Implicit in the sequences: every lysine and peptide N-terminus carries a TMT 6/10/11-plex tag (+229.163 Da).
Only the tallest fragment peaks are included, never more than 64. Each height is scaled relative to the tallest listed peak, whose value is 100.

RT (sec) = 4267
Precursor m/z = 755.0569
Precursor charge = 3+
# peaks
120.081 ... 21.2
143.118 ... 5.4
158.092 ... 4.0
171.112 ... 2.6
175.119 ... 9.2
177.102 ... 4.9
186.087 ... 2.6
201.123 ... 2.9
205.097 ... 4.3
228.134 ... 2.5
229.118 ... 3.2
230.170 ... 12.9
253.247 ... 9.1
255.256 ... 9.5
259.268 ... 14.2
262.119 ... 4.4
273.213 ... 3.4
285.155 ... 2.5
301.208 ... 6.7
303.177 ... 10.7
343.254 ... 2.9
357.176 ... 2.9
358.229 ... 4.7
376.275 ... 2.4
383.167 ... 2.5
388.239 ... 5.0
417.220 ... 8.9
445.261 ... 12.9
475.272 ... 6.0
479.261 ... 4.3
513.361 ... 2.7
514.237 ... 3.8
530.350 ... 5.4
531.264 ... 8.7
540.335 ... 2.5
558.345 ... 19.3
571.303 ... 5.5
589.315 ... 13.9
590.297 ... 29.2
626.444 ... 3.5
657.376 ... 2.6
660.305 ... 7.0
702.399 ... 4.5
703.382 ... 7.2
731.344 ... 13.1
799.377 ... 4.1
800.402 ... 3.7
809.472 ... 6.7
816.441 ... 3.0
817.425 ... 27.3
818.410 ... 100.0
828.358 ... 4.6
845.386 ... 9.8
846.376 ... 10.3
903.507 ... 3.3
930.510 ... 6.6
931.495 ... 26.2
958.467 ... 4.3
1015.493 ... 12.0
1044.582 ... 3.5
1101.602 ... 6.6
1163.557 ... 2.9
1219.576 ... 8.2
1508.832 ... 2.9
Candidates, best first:
1) ASSN(deam)LDLLGFGINAENNQR - likely, 70%
Measured neutral mass: 2262.149 Da
Fragment ions: 120.081 [immonium F]; 143.118 [int. LG-CO]; 158.092 [y1-NH3]; 171.112 [int. LG]; 175.119 [y1]; 177.102 [int. GF-CO]; 186.087 [int. NA]; 201.123 [int. N(deam)L-CO]; 205.097 [int. GF]; 228.134 [int. IN]; 229.118 [int. N(deam)L]; 230.170 [tag ion]; 262.119 [int. GFG]; 273.213 [a1]; 285.155 [int. GIN]; 301.208 [b1]; 303.177 [y2]; 388.239 [b2]; 417.220 [y3]; 475.272 [b3]; 514.237 [y4-NH3]; 531.264 [y4]; 590.297 [b4]; 660.305 [y5]; 703.382 [b5]; 731.344 [y6]; 800.402 [b6-H2O]; 818.410 [b6]; 828.358 [y7-NH3]; 845.386 [y7]; 931.495 [b7]; 958.467 [y8]; 1015.493 [y9]; 1044.582 [b8]; 1101.602 [b9]; 1219.576 [y11]

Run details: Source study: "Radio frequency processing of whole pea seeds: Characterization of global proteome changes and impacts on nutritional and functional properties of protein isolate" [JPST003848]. Species of origin: Lathyrus oleraceus subsp. oleraceus. Digestion protease: trypsin. Data acquired on Q Exactive.